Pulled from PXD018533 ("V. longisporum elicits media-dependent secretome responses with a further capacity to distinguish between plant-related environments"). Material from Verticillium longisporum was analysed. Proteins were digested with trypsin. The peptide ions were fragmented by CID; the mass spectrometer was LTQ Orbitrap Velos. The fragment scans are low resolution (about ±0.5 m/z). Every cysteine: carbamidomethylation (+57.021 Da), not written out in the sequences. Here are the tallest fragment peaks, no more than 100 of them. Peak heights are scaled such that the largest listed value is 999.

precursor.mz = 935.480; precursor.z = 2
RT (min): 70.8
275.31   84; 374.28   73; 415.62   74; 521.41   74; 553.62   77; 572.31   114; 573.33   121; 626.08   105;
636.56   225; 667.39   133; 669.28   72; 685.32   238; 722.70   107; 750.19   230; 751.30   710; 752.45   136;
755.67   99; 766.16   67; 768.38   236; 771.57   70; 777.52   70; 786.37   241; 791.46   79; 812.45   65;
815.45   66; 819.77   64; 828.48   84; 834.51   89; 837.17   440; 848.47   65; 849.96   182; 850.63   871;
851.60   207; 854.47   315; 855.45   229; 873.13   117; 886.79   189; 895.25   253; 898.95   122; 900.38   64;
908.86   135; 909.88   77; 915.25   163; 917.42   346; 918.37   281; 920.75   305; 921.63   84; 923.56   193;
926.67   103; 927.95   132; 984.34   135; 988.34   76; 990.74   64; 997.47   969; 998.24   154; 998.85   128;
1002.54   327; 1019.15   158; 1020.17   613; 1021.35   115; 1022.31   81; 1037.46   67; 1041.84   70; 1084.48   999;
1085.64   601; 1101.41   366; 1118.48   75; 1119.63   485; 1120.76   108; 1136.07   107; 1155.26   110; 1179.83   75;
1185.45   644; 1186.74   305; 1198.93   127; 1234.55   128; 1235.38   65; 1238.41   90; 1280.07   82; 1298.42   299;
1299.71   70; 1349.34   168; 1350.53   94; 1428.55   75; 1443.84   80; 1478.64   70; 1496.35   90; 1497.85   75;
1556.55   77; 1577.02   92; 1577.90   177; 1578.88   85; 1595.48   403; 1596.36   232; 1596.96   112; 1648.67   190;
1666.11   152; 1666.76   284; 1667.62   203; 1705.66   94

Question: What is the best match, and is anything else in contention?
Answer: ITVEEITSFVDDFVAGK 0.99

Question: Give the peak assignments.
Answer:
  374.28 y4
  521.41 y5
  751.30 y7
  997.47 y9
  1084.48 y10
  1185.45 y11
  1556.55 y14
  828.48 y15(2+)
  572.31 b5
  685.32 b6
  786.37 b7
  1119.63 b10
  1234.55 b11
  1666.76 b15
  667.39 b6-H2O
  768.38 b7-H2O
  1002.54 b9-H2O
  1478.64 b13-H2O
  1648.67 b15-H2O
  926.67 p-H2O(2+)
  752.45 y7 iso1
  1085.64 y10 iso1
  1120.76 b10 iso1
  1235.38 b11 iso1
  1667.62 b15 iso1

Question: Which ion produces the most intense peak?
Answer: Peak m/z 1084.48 -> y10: the last 10 residues (SFVDDFVAGK), charge 1+.

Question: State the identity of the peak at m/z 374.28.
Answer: m/z 374.28 represents y4, namely the last 4 residues (VAGK), charge 1+.